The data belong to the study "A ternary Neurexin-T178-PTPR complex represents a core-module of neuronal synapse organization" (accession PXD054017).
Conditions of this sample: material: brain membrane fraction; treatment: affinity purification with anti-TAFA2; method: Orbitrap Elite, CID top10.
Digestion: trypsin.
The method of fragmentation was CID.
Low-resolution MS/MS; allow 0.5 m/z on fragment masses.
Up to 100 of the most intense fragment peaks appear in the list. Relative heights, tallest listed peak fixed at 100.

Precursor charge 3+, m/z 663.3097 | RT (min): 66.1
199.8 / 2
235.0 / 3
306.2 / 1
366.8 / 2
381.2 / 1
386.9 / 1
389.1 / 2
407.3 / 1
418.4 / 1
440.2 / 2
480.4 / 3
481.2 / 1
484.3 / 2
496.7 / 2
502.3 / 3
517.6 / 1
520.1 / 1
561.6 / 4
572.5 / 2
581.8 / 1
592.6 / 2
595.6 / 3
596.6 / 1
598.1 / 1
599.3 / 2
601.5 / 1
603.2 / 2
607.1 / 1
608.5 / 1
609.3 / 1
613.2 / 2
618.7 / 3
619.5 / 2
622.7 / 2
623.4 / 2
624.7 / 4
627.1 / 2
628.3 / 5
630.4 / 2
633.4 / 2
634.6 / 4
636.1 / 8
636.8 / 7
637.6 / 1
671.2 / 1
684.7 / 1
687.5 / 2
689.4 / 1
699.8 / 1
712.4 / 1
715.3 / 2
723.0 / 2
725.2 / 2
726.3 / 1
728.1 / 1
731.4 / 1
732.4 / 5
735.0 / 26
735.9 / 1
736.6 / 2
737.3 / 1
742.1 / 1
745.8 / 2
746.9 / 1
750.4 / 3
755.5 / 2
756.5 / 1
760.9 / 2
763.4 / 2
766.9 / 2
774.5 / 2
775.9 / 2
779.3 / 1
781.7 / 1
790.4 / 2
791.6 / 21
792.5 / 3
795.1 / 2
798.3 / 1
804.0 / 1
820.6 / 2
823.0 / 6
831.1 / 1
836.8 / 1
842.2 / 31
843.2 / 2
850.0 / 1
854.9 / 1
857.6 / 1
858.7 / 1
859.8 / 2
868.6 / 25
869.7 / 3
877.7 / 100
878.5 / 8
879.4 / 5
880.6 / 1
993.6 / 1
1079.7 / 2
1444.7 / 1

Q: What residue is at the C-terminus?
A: K = lysine.

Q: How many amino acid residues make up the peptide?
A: The peptide is 17 residues long.

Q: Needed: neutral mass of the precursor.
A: Subtract 1.00728 from the m/z and multiply the result by 3: 1986.907 Da.

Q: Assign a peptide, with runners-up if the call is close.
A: SM(ox)ATIMTDEIFHDVAYK
Confidence: secure, 99%
Other contenders: none in contention

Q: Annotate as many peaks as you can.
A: 235.0 b2; 480.4 y4; 502.3 b5-H2O; 623.4 a6; 633.4 b6-H2O; 634.6 y16^3+; 732.4 y6; 735.0 y12^2+; 791.6 y13^2+; 842.2 y14^2+; 868.6 y15-H2O^2+; 877.7 y15^2+

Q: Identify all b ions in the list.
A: b2.

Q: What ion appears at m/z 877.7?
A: m/z: 877.7 | Ion: y15^2+ | Description: the last 15 residues (ATIMTDEIFHDVAYK), charge 2+

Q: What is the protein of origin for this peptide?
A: Electroneutral sodium bicarbonate exchanger 1 (Slc4a8, Q8JZR6, Mus musculus), residues 357 to 373; number of other genes with the same peptide: 1.

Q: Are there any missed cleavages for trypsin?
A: There are none.